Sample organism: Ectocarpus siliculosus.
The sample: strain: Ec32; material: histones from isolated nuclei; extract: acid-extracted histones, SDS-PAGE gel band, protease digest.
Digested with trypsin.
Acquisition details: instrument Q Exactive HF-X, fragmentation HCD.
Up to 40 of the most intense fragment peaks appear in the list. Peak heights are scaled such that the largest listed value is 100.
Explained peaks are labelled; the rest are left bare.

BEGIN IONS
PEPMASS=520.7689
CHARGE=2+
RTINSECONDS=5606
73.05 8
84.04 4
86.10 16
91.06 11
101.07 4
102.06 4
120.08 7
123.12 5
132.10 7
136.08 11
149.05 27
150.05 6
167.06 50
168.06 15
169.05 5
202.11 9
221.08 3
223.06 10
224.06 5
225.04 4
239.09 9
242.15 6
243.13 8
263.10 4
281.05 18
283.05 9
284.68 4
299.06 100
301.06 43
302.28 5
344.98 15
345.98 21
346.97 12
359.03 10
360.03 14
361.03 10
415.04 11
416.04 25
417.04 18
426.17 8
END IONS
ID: not identified
Observed mass: 1039.523 Da